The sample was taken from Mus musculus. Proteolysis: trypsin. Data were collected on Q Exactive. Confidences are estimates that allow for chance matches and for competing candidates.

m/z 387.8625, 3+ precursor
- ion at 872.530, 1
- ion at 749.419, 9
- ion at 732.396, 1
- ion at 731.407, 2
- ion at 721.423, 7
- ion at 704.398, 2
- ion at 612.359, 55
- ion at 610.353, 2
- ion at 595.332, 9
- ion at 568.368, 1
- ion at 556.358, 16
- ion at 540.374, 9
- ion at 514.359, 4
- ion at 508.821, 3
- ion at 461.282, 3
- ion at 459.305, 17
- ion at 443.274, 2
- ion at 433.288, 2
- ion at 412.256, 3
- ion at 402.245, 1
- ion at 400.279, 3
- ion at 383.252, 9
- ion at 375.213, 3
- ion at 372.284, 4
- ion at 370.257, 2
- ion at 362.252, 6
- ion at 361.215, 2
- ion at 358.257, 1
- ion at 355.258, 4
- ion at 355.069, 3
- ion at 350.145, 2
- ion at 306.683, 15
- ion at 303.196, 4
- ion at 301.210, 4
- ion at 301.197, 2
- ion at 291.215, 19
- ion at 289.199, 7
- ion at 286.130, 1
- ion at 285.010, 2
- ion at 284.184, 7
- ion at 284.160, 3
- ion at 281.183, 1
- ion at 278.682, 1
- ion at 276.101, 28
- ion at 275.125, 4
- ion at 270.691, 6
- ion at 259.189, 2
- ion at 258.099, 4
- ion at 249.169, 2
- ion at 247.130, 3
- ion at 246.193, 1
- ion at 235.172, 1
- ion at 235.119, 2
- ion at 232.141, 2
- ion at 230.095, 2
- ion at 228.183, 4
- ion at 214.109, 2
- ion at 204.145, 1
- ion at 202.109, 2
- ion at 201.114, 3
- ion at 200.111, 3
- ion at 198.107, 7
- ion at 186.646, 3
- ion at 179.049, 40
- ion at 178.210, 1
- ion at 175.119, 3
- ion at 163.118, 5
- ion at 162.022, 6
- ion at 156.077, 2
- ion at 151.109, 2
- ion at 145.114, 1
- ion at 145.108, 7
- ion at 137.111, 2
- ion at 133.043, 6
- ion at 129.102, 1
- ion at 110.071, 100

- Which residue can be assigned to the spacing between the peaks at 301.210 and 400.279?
  The residue mass of valine (V) is 99.068, which matches the gap of 99.069.

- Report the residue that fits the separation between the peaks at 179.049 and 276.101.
  Gap 97.052: proline (P), residue mass 97.053.

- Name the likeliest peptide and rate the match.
  (itraq4)-RVPDHHPC(cam) [high, 99%]

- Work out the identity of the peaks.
  immonium H = 110.071, immonium C(cam) = 133.043, tag ion = 145.108, b1^2 = 151.109, y1 = 179.049, internal HP = 235.119, internal HH-CO = 247.130, b3^2 = 249.169, internal HH = 275.125, y2 = 276.101, b1 = 301.210, b4^2 = 306.683, internal PDH = 350.145, a2 = 372.284, b5^2 = 375.213, b2-NH3 = 383.252, b2 = 400.279, b4-NH3 = 595.332, b4 = 612.359, a5 = 721.423, b5-H2O = 731.407, b5-NH3 = 732.396, b5 = 749.419